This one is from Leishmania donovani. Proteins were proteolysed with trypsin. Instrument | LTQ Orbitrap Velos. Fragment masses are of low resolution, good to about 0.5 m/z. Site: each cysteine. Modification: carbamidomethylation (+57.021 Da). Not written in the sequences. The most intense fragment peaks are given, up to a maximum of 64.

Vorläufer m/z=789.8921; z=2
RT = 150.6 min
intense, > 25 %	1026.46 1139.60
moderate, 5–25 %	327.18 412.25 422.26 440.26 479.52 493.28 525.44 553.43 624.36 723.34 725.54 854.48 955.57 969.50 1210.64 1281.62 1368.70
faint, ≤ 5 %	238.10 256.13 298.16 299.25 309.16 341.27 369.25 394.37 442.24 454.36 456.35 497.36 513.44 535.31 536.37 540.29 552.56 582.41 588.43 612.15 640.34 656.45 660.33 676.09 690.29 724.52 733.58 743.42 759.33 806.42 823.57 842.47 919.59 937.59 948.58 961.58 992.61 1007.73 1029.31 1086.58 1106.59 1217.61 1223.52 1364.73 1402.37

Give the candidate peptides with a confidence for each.
LPSAALGDMVMCSVK (confidence 99%)

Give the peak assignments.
{"b3+": 298.16, "a4+": 341.27, "b4+": 369.25, "a5+": 412.25, "b5-H2O+": 422.26, "b5+": 440.26, "y4+": 493.28, "a6+": 525.44, "b6-H2O+": 535.31, "b6+": 553.43, "a7+": 582.41, "y5+": 624.36, "y6+": 723.34, "y6+ M+1": 724.52, "b8+": 725.54, "y14++": 733.58, "y7+": 854.48, "b10-H2O+": 937.59, "b10+": 955.57, "y8+": 969.50, "y9+": 1026.46, "b11+": 1086.58, "y10+": 1139.60, "y11+": 1210.64, "y12+": 1281.62, "y13+": 1368.70}

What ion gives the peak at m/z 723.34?
The annotation at m/z 723.34 is y6+, which stands for the last 6 residues (VMCSVK), charge 1+.

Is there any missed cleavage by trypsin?
It has none.

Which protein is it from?
60S ribosomal protein L23, putative (CGC20_14830, A0A3Q8IIA7), residues 51 to 65.